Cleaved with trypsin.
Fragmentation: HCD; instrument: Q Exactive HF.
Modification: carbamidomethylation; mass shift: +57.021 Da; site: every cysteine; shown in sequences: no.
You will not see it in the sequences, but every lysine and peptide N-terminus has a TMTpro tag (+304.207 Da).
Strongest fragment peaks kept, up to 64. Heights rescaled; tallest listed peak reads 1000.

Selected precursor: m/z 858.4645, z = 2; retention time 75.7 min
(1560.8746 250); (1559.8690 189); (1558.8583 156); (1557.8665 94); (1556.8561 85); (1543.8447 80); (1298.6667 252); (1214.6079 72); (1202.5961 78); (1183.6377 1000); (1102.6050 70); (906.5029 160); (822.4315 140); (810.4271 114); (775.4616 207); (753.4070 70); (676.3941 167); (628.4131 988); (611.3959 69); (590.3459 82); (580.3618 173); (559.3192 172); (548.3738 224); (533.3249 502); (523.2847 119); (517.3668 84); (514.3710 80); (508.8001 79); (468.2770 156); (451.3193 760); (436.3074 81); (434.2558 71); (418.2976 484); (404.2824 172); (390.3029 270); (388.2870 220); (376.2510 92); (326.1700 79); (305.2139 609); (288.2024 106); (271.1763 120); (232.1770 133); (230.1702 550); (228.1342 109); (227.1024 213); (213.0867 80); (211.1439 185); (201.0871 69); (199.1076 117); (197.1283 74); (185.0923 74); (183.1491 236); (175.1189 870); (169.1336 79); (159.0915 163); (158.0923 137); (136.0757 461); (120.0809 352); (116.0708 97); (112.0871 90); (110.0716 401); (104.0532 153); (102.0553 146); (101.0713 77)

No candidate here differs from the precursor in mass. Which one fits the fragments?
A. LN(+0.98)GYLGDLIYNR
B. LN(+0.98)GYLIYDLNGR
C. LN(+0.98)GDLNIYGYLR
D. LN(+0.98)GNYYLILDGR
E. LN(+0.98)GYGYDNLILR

Select E (LN(+0.98)GYGYDNLILR). Match counts for b and y ions: 5 for A, 5 for B, 5 for C, 4 for D and 10 for E.

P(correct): 99%
Peak identities:
- y1, 175.1189
- y2, 288.2024
- y4, 514.3710
- y5, 628.4131
- y7, 906.5029
- b1, 418.2976
- b2, 533.3249
- b3, 590.3459
- b4, 753.4070
- b5, 810.4271
- y1-NH3, 158.0923
- y2-NH3, 271.1763
- a1, 390.3029
- imm(R-NH3), 112.0871
- imm(Y), 136.0757
- tag ion, 305.2139